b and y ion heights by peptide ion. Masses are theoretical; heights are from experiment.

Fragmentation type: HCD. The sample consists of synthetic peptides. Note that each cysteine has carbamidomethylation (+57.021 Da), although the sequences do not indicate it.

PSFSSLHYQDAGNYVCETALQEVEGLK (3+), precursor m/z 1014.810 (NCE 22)
(147.1128, 23) (y1+)
(185.0921, 10) (b2+)
(317.2183, 23) (y3+)
(446.2609, 23) (y4+)
(524.2484, 4) (b9++)
(544.3033, 3) (y10++)
(545.3293, 9) (y5+)
(674.3719, 17) (y6+)
(688.8400, 26) (y12++)
(702.8126, 41) (b13++)
(738.3741, 10) (y13++)
(756.3675, 8) (b7+)
(784.3442, 100) (b14++)
(802.4305, 44) (y7+)
(819.9058, 18) (y14++)
(833.8784, 76) (b15++)
(913.8938, 24) (b16++)
(915.5146, 55) (y8+)
(919.4308, 8) (b8+)
(978.4150, 32) (b17++)
(986.5517, 44) (y9+)
(1028.9390, 32) (b18++)
(1064.4575, 25) (b19++)
(1087.5994, 42) (y10+)
(1120.9995, 22) (b20++)
(1162.5164, 8) (b10+)
(1185.0288, 9) (b21++)
(1212.5604, 6) (y21++)
(1216.6420, 32) (y11+)
(1233.5535, 10) (b11+)
(1249.5500, 9) (b22++)
(1290.5750, 7) (b12+)
(1299.0842, 9) (b23++)
(1363.6056, 8) (b24++)
(1376.6726, 74) (y12+)
(1404.6179, 8) (b13+)
(1448.6583, 8) (b26++)
(1475.7410, 19) (y13+)
(1567.6812, 8) (b14+)
(1666.7496, 14) (b15+)

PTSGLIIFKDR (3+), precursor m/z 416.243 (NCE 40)
(175.1190, 100) (y1+)
(199.1077, 16) (b2+)
(283.1583, 3) (y4++)
(286.1397, 4) (b3+)
(290.1459, 16) (y2+)
(339.7003, 3) (y5++)
(343.1612, 23) (b4+)
(396.2423, 3) (y6++)
(418.2408, 34) (y3+)
(456.2453, 22) (b5+)
(565.3093, 81) (y4+)
(678.3933, 62) (y5+)
(791.4774, 27) (y6+)
(904.5615, 5) (y7+)
(961.5829, 7) (y8+)
(1048.6150, 2) (y9+)

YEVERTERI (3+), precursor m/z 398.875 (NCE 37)
(132.1019, 13) (y1+)
(288.2030, 30) (y2+)
(293.1132, 13) (b2+)
(337.7008, 31) (y5++)
(402.2221, 29) (y6++)
(417.2456, 18) (y3+)
(451.7563, 100) (y7++)
(516.2776, 84) (y8++)
(518.2933, 50) (y4+)

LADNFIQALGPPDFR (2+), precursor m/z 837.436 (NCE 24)
(175.1190, 2) (y1+)
(185.1284, 3) (b2+)
(300.1554, 3) (b3+)
(322.1874, 15) (y2+)
(401.2163, 1) (y7++)
(414.1983, 5) (b4+)
(437.2143, 2) (y3+)
(500.7642, 1) (y9++)
(534.2671, 4) (y4+)
(557.3062, 1) (y10++)
(561.2667, 21) (b5+)
(630.8404, 1) (y11++)
(631.3198, 63) (y5+)
(674.3508, 11) (b6+)
(687.8619, 1) (y12++)
(688.3413, 100) (y6+)
(745.3754, 2) (y13++)
(780.8939, 1) (y14++)
(801.4254, 33) (y7+)
(802.4094, 14) (b7+)
(872.4625, 33) (y8+)
(873.4465, 22) (b8+)
(986.5306, 13) (b9+)
(1000.5211, 47) (y9+)
(1043.5520, 11) (b10+)
(1113.6051, 26) (y10+)
(1140.6047, 1) (b11+)
(1237.6576, 1) (b12+)
(1260.6736, 6) (y11+)
(1352.6844, 1) (b13+)
(1374.7164, 2) (y12+)
(1489.7434, 2) (y13+)
(1499.7529, 1) (b14+)
(1560.7805, 1) (y14+)

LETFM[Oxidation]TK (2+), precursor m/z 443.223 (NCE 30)
(147.1128, 10) (y1+)
(243.1339, 42) (b2+)
(248.1605, 10) (y2+)
(322.1596, 2) (y5++)
(344.1816, 2) (b3+)
(395.1959, 19) (y3+)
(542.2643, 18) (y4+)
(638.2854, 1) (b5+)
(643.3120, 100) (y5+)
(772.3546, 36) (y6+)

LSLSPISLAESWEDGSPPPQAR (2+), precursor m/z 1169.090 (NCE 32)
(175.1190, 5) (y1+)
(201.1234, 9) (b2+)
(246.1561, 4) (y2+)
(401.2395, 6) (b4+)
(471.2674, 9) (y4+)
(498.2922, 5) (b5+)
(568.3202, 15) (y5+)
(665.3729, 100) (y6+)
(752.4050, 6) (y7+)
(809.4265, 29) (y8+)
(882.5295, 2) (b9+)
(924.4534, 13) (y9+)
(968.9736, 4) (y18++)
(1011.5721, 1) (b10+)
(1053.4960, 18) (y10+)
(1098.6041, 2) (b11+)
(1239.5753, 20) (y11+)
(1326.6073, 30) (y12+)
(1455.6499, 24) (y13+)
(1526.6870, 36) (y14+)
(1639.7711, 12) (y15+)
(1726.8031, 22) (y16+)
(1839.8872, 3) (y17+)
(1936.9399, 14) (y18+)

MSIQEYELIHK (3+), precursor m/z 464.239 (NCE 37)
(147.1128, 30) (y1+)
(219.0798, 41) (b2+)
(284.1717, 100) (y2+)
(332.1638, 6) (b3+)
(397.2558, 26) (y3+)
(401.7265, 5) (y6++)
(460.2224, 5) (b4+)
(510.3398, 29) (y4+)
(589.2650, 3) (b5+)
(630.3351, 7) (y10++)
(639.3824, 25) (y5+)
(802.4457, 23) (y6+)
(931.4883, 16) (y7+)
(1059.5470, 9) (y8+)

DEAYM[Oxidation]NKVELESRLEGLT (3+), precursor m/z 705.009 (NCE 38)
(120.0655, 63) (y1+)
(233.1496, 4) (y2+)
(245.0768, 100) (b2+)
(316.1139, 41) (b3+)
(419.2137, 1) (y4+)
(434.6789, 1) (b7++)
(479.1772, 8) (b4+)
(532.2977, 1) (y5+)
(626.2126, 3) (b5+)
(687.3854, 1) (y12++)
(688.3988, 3) (y6+)
(740.2556, 1) (b6+)
(744.4069, 2) (y13++)
(775.4308, 21) (y7+)
(791.3643, 4) (b13++)
(817.9246, 1) (y14++)
(868.3505, 2) (b7+)
(904.4734, 19) (y8+)
(940.9384, 4) (b16++)
(967.4189, 4) (b8+)
(1017.5575, 18) (y9+)
(1096.4615, 3) (b9+)
(1146.6001, 18) (y10+)
(1245.6685, 11) (y11+)
(1373.7634, 1) (y12+)

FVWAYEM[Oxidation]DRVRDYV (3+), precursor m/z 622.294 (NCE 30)
(118.0863, 3) (y1+)
(247.1441, 14) (b2+)
(404.2272, 3) (y6++)
(433.2234, 3) (b3+)
(504.2605, 3) (b4+)
(535.2584, 3) (y8++)
(599.7797, 5) (y9++)
(681.3113, 18) (y10++)
(716.8299, 38) (y11++)
(807.4471, 4) (y6+)
(809.8696, 100) (y12++)
(859.4037, 6) (y13++)